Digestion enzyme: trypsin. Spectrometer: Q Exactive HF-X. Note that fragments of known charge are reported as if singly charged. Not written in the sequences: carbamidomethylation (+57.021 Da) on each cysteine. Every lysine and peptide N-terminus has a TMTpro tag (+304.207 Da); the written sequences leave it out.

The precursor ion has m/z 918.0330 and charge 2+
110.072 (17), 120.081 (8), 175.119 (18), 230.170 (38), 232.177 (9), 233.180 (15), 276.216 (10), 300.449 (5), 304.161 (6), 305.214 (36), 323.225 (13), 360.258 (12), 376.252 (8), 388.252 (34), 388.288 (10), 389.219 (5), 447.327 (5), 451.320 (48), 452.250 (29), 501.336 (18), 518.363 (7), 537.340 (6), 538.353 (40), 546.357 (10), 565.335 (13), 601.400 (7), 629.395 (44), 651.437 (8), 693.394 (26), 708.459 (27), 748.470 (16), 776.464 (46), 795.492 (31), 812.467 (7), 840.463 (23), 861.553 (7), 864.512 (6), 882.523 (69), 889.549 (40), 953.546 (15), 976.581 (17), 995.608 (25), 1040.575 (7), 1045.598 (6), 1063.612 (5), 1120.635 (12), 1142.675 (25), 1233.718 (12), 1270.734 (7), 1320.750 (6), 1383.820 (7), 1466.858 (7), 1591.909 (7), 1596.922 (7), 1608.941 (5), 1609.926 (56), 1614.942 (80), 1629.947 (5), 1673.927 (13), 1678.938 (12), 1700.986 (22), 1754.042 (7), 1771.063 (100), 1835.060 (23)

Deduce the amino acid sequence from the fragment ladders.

Precursor record: m/z 918.0330 | charge 2+ | neutral mass 1834.051 Da.

y ladder (C-terminus first), start = water + proton (19.018):
y1 451.320: +432.302 = K(+304.21)
y2 538.353: +87.033 = S
y3 651.437: +113.084 = L/I
y4 708.459: +57.022 = G
y5 795.492: +87.033 = S
y6 882.523: +87.031 = S
y7 995.608: +113.085 = L/I
y8 1142.675: +147.067 = F
y9 1270.734: +128.059 = Q
y10 1383.820: +113.086 = L/I
Between the last y ion and the whole peptide (MH+): 451.24 = M(+15.99) with the terminal +304.21

b series, N-terminal residue first, counted from a proton (1.007):
b1 452.250: +451.243 = M(+15.99) with the terminal +304.21
b2 565.335: +113.085 = L/I
b3 693.394: +128.059 = Q
b4 840.463: +147.069 = F
b5 953.546: +113.083 = L/I
b6 1040.575: +87.029 = S

Matched to M(+15.99)LQFISSGLSK, 1834.052 Da calc. Telling L from I takes more than these masses.

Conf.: very high
Fragment ions:
451.320  y1
538.353  y2
651.437  y3
708.459  y4
795.492  y5
882.523  y6
995.608  y7
1142.675  y8
1270.734  y9
1383.820  y10
452.250  b1
565.335  b2
693.394  b3
840.463  b4
953.546  b5
1040.575  b6
864.512  y6-H2O
501.336  b2-CH4SO
629.395  b3-CH4SO
776.464  b4-CH4SO
889.549  b5-CH4SO
976.581  b6-CH4SO
1063.612  b7-CH4SO
1120.635  b8-CH4SO
1233.718  b9-CH4SO
1320.750  b10-CH4SO
537.340  a2
812.467  a4
1835.060  p
389.219  internal-LQF
120.081  immonium F
305.214  intact tag